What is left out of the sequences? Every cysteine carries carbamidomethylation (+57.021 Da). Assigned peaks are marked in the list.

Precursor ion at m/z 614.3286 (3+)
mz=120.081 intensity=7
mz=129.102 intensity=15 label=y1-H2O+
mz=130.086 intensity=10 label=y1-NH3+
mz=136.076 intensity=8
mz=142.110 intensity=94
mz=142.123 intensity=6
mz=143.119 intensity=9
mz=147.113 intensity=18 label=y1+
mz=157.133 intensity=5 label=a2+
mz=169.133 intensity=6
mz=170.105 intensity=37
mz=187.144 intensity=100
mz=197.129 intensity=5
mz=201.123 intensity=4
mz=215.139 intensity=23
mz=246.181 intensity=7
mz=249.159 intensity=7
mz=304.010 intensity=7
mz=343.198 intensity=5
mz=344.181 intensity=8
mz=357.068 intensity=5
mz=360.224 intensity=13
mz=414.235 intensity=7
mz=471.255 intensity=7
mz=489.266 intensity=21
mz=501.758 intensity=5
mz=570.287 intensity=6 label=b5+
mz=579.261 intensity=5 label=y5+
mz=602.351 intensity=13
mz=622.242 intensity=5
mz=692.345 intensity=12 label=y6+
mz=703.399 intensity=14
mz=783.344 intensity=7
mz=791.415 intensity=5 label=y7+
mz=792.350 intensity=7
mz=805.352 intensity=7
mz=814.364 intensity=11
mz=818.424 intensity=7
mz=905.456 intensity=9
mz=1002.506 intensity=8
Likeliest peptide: ALQEQPVVNAVIDDTTK
Reliability: strong, 90%
Alternatives: none in contention
Formula: C79H133N21O29 | Theoretical neutral mass: 1839.9578 Da | Matched intensity: 14% | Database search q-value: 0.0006

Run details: Species sampled: Homo sapiens. Single oocytes lysed in RapiGest, reduced with DTT, alkylated with iodoacetamide, digested with trypsin, desalted on StageTips; label-free LC-MS/MS on a Q Exactive HF. Sample details: material: oocyte (single cell); time: metaphase II; treatment: in vitro maturation. Protease for the digest: trypsin. Setup: Q Exactive HF, HCD.